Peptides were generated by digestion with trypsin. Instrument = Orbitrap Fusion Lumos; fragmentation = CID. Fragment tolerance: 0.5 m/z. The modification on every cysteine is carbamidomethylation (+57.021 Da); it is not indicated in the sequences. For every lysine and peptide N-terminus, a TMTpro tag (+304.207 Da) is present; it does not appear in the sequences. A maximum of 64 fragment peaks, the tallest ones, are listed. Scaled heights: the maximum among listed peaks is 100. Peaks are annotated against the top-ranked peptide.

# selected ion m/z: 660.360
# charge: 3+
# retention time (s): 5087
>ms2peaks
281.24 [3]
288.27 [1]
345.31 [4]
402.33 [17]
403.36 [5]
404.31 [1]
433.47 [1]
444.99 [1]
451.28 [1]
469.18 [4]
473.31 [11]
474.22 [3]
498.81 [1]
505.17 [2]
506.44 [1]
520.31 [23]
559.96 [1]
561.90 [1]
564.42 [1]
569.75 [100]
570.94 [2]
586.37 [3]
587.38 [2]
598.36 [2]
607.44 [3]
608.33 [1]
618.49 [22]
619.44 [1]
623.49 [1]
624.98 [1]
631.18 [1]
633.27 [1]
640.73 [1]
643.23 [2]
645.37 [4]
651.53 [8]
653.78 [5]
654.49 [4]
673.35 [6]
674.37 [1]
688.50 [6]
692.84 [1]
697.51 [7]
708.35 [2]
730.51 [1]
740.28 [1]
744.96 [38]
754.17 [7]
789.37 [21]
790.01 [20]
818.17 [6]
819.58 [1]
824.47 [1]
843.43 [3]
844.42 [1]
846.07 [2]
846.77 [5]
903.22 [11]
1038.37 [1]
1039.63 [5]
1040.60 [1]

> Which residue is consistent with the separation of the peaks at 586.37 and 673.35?
Here the gap is 86.98, a match for serine (S) with its residue mass of 87.03.

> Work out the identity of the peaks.
345.31 -> y3, 402.33 -> y4, 473.31 -> y5, 586.37 -> y6, 673.35 -> y7, 843.43 -> y9, 618.49 -> b9++, 653.78 -> b10++, 697.51 -> b11++, 754.17 -> b12++, 789.37 -> b13++, 818.17 -> b14++, 903.22 -> b16++, 688.50 -> b11-H2O++, 744.96 -> b12-H2O++, 569.75 -> y12-H2O++ or y12-NH3++, 403.36 -> y4 iso1, 474.22 -> y5 iso1, 674.37 -> y7 iso1, 844.42 -> y9 iso1

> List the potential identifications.
QCSSGLQAVASIAGGIR [0.99]

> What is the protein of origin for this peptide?
3-ketoacyl-CoA thiolase, peroxisomal (ACAA1, P09110), residues 122 to 138.

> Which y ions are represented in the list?
y3, y4, y5, y6, y7 and y9.